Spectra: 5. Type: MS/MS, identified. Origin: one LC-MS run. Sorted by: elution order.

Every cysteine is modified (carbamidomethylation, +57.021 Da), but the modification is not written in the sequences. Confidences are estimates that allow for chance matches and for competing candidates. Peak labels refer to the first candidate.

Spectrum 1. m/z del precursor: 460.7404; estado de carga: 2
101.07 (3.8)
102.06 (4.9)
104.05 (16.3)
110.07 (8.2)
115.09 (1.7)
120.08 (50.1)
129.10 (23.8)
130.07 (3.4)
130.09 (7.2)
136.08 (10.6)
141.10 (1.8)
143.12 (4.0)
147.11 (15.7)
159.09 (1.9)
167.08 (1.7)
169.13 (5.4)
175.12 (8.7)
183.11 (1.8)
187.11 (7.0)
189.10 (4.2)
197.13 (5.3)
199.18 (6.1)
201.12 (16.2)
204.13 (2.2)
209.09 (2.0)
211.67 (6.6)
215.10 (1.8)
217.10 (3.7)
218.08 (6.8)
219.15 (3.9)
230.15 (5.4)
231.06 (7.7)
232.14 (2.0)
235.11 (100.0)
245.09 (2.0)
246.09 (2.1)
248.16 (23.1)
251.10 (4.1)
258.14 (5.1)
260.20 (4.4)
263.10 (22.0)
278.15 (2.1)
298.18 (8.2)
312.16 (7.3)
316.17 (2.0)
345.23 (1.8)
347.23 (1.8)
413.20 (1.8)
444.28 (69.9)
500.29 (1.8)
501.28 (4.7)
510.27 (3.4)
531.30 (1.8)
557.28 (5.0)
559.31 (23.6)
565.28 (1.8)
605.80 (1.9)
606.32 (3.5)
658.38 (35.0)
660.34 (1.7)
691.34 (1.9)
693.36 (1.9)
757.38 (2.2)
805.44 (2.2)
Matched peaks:
147.11: y1
248.16: y2
347.23: y3
444.28: y4
559.31: y5
658.38: y6
805.44: y7
263.10: b2
129.10: y1-H2O
130.09: y1-NH3
230.15: y2-H2O
245.09: b2-H2O
235.11: a2
169.13: internal PV-CO
183.11: internal VT-H2O
187.11: internal VD-CO
197.13: internal PV
201.12: internal VT
215.10: internal VD
298.18: internal PVT
312.16: internal VDP
413.20: internal DPVT
120.08: immonium F
Best candidate: N[Deamidated]FVDPVTK
Confidence in the match: 0.99
From protein: Desmoplakin (DSP, P15924) | Protein's organism: Homo sapiens | Neutral mass: 919.466 Da | Order not fixed by the main ion series: none

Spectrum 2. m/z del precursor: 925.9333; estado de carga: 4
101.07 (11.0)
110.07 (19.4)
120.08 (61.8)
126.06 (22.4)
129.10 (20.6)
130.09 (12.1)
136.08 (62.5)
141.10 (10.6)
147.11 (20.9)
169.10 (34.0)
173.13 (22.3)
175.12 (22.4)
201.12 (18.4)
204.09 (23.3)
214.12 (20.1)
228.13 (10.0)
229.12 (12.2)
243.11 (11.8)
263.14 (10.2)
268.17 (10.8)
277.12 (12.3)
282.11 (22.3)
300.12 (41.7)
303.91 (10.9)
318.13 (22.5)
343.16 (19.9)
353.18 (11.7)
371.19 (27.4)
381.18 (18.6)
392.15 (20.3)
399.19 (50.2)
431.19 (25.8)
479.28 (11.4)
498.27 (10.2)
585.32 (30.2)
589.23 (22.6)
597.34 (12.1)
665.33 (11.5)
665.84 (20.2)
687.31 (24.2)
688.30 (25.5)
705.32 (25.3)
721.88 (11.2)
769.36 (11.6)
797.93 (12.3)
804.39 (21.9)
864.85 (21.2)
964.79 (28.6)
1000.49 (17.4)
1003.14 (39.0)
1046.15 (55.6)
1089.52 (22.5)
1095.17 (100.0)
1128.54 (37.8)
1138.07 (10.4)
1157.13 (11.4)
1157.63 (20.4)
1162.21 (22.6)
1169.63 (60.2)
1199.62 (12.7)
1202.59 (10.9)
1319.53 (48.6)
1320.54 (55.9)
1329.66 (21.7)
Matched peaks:
147.11: y1
479.28: y8²⁺
1169.63: y10
585.32: y10²⁺
1329.66: y11
665.33: y11²⁺
721.88: y12²⁺
964.79: y24³⁺
1003.14: y25³⁺
1046.15: y26³⁺
1095.17: y27³⁺
318.13: b3
129.10: y1-H2O
130.09: y1-NH3
300.12: b3-H2O
399.19: b4-H2O
173.13: internal TV-CO
201.12: internal TV
229.12: internal DL
277.12: internal FE
392.15: internal FED
120.08: immonium F
136.08: immonium Y
665.84: y11²⁺ iso1
Best candidate: ESTVFEDLSDEAERDEYELLCPDNTRKPVDK picked at isotope +1
Confidence in the match: 0.90
From protein: Lactotransferrin (LTF, P02788) | Protein's organism: Homo sapiens | Neutral mass: 3699.704 Da (M+1 peak) | Order not fixed by the main ion series: E1-T3, L8-L19, P22-D23, N24-D30

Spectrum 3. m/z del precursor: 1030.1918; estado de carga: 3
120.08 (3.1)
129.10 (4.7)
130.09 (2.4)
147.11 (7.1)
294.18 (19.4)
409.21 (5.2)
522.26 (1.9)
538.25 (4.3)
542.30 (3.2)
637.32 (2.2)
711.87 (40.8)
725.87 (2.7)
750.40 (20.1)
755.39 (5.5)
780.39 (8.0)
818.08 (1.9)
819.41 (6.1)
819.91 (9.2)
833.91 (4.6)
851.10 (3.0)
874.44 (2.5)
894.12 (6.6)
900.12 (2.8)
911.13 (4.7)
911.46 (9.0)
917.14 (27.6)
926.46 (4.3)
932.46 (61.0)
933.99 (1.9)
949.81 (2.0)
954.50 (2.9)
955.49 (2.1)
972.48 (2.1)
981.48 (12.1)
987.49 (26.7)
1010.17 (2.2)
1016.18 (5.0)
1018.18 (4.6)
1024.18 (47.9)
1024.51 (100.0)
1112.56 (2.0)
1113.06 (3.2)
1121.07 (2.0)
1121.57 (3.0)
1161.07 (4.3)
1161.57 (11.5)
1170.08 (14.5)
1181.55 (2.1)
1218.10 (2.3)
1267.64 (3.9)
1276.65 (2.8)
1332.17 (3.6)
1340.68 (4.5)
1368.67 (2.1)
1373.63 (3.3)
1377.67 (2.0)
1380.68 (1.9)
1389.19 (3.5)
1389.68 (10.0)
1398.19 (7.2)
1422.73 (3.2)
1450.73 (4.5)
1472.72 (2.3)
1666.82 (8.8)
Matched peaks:
147.11: y1
294.18: y2
409.21: y3
538.25: y4
637.32: y5
750.40: y6
1181.55: y10
1450.73: y12
725.87: y12²⁺
1666.82: y14
833.91: y14²⁺
917.14: y24³⁺
1422.73: b13
711.87: b13²⁺
755.39: b14²⁺
819.91: b15²⁺
954.50: b17²⁺
1112.56: b20²⁺
1170.08: b21²⁺
1340.68: b24²⁺
1398.19: b25²⁺
129.10: y1-H2O
130.09: y1-NH3
522.26: b5-H2O
1161.07: b21-H2O²⁺
1161.57: b21-NH3²⁺
1218.10: b22-NH3²⁺
1267.64: b23-NH3²⁺
1332.17: b24-NH3²⁺
1389.19: b25-H2O²⁺
1389.68: b25-NH3²⁺
1024.18: parent-H2O³⁺
1024.51: parent-NH3³⁺
120.08: immonium F
1113.06: b20²⁺ iso1
Best candidate: [Gln->pyro-Glu]-QLDSIVGERGRLDSELRGMQDLVEDFK
Confidence in the match: 0.90
From protein: Keratin, type II cytoskeletal 6A (KRT6A, P02538) | Protein's organism: Homo sapiens | Neutral mass: 3087.554 Da | Order not fixed by the main ion series: Q1-D3, S4-D13, L16-R17, G18-Q20

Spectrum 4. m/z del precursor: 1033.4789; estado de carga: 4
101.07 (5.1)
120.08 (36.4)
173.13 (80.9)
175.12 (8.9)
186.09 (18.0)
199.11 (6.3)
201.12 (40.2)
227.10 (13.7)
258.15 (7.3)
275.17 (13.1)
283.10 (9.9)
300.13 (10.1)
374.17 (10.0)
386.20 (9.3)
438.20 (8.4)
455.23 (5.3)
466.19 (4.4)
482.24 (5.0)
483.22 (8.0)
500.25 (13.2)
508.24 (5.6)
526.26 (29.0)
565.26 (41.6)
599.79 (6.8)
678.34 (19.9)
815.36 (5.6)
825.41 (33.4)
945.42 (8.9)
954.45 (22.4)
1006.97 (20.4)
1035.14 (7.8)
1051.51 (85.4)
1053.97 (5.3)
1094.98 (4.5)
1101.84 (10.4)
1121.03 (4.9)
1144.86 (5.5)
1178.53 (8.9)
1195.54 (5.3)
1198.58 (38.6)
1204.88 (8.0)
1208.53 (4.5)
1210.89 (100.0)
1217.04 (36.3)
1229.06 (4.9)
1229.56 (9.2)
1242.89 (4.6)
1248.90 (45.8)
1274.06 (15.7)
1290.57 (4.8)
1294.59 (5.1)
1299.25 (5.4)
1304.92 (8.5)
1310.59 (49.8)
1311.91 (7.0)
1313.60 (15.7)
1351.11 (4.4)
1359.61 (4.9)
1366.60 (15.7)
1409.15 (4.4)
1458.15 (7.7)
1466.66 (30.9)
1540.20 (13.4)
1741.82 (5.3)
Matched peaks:
175.12: y1
508.24: y4
565.26: y5
678.34: y6
825.41: y7
954.45: y8
1051.51: y9
526.26: y9²⁺
1198.58: y10
599.79: y10²⁺
1313.60: y11
1741.82: y16
1006.97: y18²⁺
1121.03: y20²⁺
1229.06: y22²⁺
1294.59: y23²⁺
1035.14: y27³⁺
1101.84: y29³⁺
1144.86: y30³⁺
1178.53: y31³⁺
1210.89: y32³⁺
1248.90: y33³⁺
1310.59: y35³⁺
201.12: b2
258.15: b3
386.20: b4
500.25: b5
945.42: b17²⁺
1359.61: b25²⁺
1409.15: b26²⁺
1466.66: b27²⁺
1540.20: b28²⁺
482.24: b5-H2O
483.22: b5-NH3
1351.11: b25-NH3²⁺
1458.15: b27-NH3²⁺
173.13: a2
186.09: internal GQ
199.11: internal PT
227.10: internal PE
300.13: internal GQN
374.17: internal FPE
101.07: immonium Q
120.08: immonium F
1229.56: y22²⁺ iso1
Best candidate: SLGQNPTEAELRDMMSEIDRDGNGTVDFPEFLGMMAR picked at isotope +1
Confidence in the match: 0.90
From protein: Calmodulin-like protein 3 (CALML3, P27482) | Protein's organism: Homo sapiens | Neutral mass: 4129.886 Da (M+1 peak) | Order not fixed by the main ion series: S1-L2, A9-E10, L11-M14, S16-E17, I18-D19, R20-D21, G22-T25, M34-A36

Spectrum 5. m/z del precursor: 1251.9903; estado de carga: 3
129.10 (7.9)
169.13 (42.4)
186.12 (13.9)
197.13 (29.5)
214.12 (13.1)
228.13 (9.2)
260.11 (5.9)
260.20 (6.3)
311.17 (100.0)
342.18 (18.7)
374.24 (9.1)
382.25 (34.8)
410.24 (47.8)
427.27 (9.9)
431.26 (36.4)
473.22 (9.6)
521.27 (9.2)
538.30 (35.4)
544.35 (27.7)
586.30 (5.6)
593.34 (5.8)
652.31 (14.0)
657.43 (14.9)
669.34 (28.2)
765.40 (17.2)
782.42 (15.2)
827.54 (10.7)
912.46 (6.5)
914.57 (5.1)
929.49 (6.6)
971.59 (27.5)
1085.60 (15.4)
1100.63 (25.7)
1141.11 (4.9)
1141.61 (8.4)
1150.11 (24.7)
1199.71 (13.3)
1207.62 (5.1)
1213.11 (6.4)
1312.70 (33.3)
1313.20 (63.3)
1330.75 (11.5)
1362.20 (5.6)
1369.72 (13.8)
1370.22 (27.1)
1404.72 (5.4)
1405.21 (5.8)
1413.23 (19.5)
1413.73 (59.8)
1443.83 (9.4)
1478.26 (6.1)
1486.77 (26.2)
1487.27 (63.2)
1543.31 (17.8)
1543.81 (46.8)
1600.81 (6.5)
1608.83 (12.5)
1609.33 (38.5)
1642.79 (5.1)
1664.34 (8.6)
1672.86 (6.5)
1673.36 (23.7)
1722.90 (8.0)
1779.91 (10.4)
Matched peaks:
260.20: y2
374.24: y3
431.26: y4
544.35: y5
657.43: y6
827.54: y8
914.57: y9
971.59: y10
1100.63: y11
1199.71: y12
1330.75: y13
1443.83: y14
1085.60: y20²⁺
1150.11: y21²⁺
1207.62: y22²⁺
1312.70: y24²⁺
1369.72: y25²⁺
1413.23: y26²⁺
1486.77: y27²⁺
1543.31: y28²⁺
1608.83: y29²⁺
1672.86: y30²⁺
197.13: b2
311.17: b3
410.24: b4
538.30: b5
669.34: b6
782.42: b7
929.49: b8
129.10: y1-H2O
1141.11: y21-H2O²⁺
1141.61: y21-NH3²⁺
1404.72: y26-NH3²⁺
1478.26: y27-NH3²⁺
1664.34: y30-NH3²⁺
521.27: b5-NH3
652.31: b6-NH3
765.40: b7-NH3
912.46: b8-NH3
169.13: a2
382.25: a4
186.12: internal VN-CO
214.12: internal VN
228.13: internal VQ
260.11: internal QM
342.18: internal NVQ
473.22: internal NVQM
1313.20: y24²⁺ iso1
1370.22: y25²⁺ iso1
1413.73: y26²⁺ iso1
1487.27: y27²⁺ iso1
1543.81: y28²⁺ iso1
1609.33: y29²⁺ iso1
1673.36: y30²⁺ iso1
Best candidate: PVNVQMLFSNPLDEPVRDCVLMVEGSGLLLGNLK
Confidence in the match: 0.99
From protein: Protein-glutamine gamma-glutamyltransferase E (TGM3, Q08188) | Protein's organism: Homo sapiens | Neutral mass: 3752.949 Da | Order not fixed by the main ion series: P1-V2, P11-L12, P15-V20, G27-L28, L33-K34

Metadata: The analysed material came from Homo sapiens. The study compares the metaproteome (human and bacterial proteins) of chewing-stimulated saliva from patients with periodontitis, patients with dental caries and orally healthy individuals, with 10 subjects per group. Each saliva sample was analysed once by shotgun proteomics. The sample: material: stimulated saliva; extract: LysC and trypsin digest; method: nano-LC C18 reversed phase, Q Exactive HF, top12 DDA HCD. The proteins were cleaved with trypsin. The data were collected using HCD fragmentation.